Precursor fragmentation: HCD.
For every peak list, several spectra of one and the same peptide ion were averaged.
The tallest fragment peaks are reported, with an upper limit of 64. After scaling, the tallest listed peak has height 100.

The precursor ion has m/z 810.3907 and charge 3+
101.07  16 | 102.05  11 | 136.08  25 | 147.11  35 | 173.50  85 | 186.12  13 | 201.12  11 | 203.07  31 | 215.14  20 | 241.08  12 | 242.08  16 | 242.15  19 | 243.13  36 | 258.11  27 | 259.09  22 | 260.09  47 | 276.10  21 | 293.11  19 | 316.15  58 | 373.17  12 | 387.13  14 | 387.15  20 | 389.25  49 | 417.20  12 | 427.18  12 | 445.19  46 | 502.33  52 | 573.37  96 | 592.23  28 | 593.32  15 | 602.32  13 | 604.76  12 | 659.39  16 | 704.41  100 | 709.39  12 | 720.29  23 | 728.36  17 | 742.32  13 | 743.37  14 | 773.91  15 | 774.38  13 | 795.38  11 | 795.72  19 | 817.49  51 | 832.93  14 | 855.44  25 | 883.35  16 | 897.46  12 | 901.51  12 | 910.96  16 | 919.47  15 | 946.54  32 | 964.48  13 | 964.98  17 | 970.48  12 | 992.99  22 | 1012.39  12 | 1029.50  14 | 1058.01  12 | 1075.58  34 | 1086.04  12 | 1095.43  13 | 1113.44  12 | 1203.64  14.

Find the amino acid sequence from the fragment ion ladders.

In neutral form, the 3+ precursor at m/z 810.3907 has a mass of 2428.150 Da.

Reading the y ions from the C-terminus, with water plus a proton (19.018) as the start:
y ion 389.25: +370.23 = a gap that this step does not resolve
y ion 502.33: +113.08 = L/I
y ion 573.37: +71.04 = A
y ion 704.41: +131.04 = M
y ion 817.49: +113.08 = L/I
y ion 946.54: +129.05 = E
y ion 1075.58: +129.04 = E
y ion 1203.64: +128.06 = Q
Final y -> MH+: 1225.52 = a gap that this step does not resolve

b ions in order from the N-terminus, measured from a proton (1.007):
b2 203.07: +202.06 = possibly A + M, or C + V, or D + S
b3 316.15: +113.08 = L/I
b4 445.19: +129.04 = E
b5 592.23: +147.04 = M(+15.99)
b6 720.29: +128.06 = Q
b7 883.35: +163.06 = Y
b8 1012.39: +129.04 = E
b9 1113.44: +101.05 = T

Joining the ladders at b 1113.44 and y 1203.64: 113.08 = L/I

Result: <202.06>LEM[Oxidation]QYETLQEELMAL<370.23>, incomplete where a mass is shown. L = Leu or Ile.

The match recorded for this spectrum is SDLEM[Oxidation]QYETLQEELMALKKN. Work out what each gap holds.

SD accounts for the 202.06 gap (calc. 202.059).
KKN accounts for the 370.23 gap (calc. 370.233).
Calculated mass 2428.150 Da; observed 2428.150 Da.

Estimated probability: 0.99
Labelled peaks: 101.07: imm Q; 102.05: imm E; 136.08: imm Y; 203.07: b(2); 215.14: int. TL; 241.08: int. EE-H2O; 242.15: int. LQ; 243.13: int. LE; 258.11: int. QE; 259.09: int. EE; 276.10: int. M[Oxidation]Q; 293.11: int. YE; 316.15: b(3); 387.15: int. QEE; 389.25: y(3); 417.20: a(4); 427.18: b(4)-H2O; 445.19: b(4); 502.33: y(4); 573.37: y(5); 592.23: b(5); 593.32: y(10)-H2O++; 602.32: y(10)++; 704.41: y(6); 709.39: y(12)++; 720.29: b(6); 773.91: y(13)++; 817.49: y(7); 855.44: y(14)++; 883.35: b(7); 910.96: y(15)-NH3++; 919.47: y(15)++; 946.54: y(8); 992.99: y(16)++; 1012.39: b(8); 1075.58: y(9); 1095.43: b(9)-H2O; 1113.44: b(9); 1203.64: y(10)